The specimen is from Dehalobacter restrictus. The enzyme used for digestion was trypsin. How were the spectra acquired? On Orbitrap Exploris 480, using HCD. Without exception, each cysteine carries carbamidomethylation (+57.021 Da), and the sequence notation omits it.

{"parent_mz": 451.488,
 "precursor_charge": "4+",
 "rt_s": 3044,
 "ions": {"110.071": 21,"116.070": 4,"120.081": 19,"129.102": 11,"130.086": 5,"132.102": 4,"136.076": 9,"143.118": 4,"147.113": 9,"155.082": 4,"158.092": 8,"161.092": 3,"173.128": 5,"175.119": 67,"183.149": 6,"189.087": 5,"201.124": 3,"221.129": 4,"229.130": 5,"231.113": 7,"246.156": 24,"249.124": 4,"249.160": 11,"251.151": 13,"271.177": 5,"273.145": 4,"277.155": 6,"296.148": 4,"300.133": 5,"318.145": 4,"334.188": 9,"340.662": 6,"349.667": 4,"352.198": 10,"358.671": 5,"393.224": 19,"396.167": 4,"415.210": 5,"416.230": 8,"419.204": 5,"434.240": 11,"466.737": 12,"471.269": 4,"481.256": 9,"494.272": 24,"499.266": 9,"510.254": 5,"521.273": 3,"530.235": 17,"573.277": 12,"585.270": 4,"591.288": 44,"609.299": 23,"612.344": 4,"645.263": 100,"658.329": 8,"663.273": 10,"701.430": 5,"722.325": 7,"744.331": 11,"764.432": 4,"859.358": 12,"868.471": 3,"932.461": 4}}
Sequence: IHTFIATSPIHM(ox)QYK
Est. probability: 99%
PTMs: oxidation on M12; Chemical formula: C83H127N21O22S; Calculated monoisotopic mass: 1801.9185 Da; Explained intensity: 26%; Backbone bonds with an ion: 9 of 14; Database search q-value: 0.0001; Protein match: 2-isopropylmalate synthase (leuA, A0A857DJY6); Position in protein: 95-109; Organism: Dehalobacter restrictus; Measured neutral mass: 1801.923 Da
Interpreted peaks:
imm(H): 110.071
imm(F): 120.081
b2: 251.151
y7^2: 466.737
y1-H2O: 129.102
b3: 352.198
y1: 147.113
imm(Y): 136.076
b3-H2O: 334.188
b4: 499.266
b4-H2O: 481.256
y5-CH4SO: 658.329
y5: 722.325
y8^2: 510.254
y1-NH3: 130.086
y4: 585.270
y7: 932.461
a4: 471.269
b5: 612.344
y7-CH4SO: 868.471
y4-CH4SO: 521.273